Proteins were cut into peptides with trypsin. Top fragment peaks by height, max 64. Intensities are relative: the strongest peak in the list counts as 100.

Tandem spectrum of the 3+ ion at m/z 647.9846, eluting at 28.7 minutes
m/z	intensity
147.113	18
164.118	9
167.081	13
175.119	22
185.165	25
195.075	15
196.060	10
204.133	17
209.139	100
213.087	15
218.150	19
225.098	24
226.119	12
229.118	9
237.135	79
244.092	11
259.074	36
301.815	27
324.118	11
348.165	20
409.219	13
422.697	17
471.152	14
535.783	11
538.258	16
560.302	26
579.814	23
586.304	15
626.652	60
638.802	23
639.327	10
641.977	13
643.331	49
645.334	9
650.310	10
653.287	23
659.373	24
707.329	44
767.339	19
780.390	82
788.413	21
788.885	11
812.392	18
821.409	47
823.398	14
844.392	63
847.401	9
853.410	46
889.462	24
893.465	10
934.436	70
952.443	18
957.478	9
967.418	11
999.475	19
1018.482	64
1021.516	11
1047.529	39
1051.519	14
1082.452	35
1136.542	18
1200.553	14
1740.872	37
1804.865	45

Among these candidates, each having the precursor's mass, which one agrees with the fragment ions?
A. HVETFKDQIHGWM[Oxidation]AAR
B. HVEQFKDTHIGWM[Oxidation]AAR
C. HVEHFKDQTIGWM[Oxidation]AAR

A fits best.

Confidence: 0.99
Assigned peaks:
175.119	y1
209.139	a2
237.135	b2
348.165	b3-H2O
422.697	y7 2+
626.652	p-CH4SO 3+
641.977	p-H2O 3+
643.331	y6-CH4SO
650.310	y5
707.329	y6
780.390	y13-NH3 2+
788.885	y13 2+
821.409	y14-CH4SO 2+
844.392	y7
853.410	y14 2+
957.478	y8
1200.553	y10
1740.872	y15-CH4SO
1804.865	y15